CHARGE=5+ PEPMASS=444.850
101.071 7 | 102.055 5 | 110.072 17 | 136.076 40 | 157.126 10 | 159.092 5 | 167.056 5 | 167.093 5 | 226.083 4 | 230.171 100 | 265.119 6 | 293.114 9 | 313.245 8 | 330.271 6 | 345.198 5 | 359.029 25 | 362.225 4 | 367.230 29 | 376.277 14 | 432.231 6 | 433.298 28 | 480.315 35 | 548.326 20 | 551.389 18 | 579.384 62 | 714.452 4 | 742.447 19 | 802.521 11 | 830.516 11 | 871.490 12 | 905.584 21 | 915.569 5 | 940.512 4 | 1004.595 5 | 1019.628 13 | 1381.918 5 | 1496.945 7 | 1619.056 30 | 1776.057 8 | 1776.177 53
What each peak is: 376.277 y1; 433.298 y2; 548.326 y3; 905.584 y4; 1019.628 y5; 367.230 b1; 480.315 b2; 579.384 b3; 742.447 b4; 871.490 b5; 940.512 b6-H2O; 551.389 a3; 714.452 a4; 265.119 internal YE-CO; 293.114 internal YE; 101.071 imm(Q); 102.055 imm(E); 110.072 imm(H); 136.076 imm(Y); 230.171 cleaved tag
Suggested sequence: [+229.1629]-HLVYESDQNK[+229.1629]DGK[+229.1629]
Match confidence: 99%
Molecular formula: C89[13C]12H161N22[15N]3O30
Matched intensity: 68%
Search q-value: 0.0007
Source protein: Calumenin (CALU, O43852)
Taxon: Homo sapiens
Precursor neutral mass: 2219.214 Da
Residues whose order the peaks leave open: S6-Q8

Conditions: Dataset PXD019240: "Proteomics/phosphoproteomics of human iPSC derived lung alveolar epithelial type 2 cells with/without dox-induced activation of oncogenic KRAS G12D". The origin of the sample is Homo sapiens. Experimental condition: strain: iPSC line with NKX2-1 GFP and SFTPC tdTomato reporters; material: iPSC-derived alveolar epithelial type 2 cells; genotype: doxycycline-inducible KRAS G12D in AAVS1; extract: whole proteome; tmt mix: doxycycline vs vehicle. Proteins were cut into peptides with trypsin. The measurements were made on Q Exactive HF-X. Processing: isotope clusters collapsed and converted to charge 1; other peaks left as measured.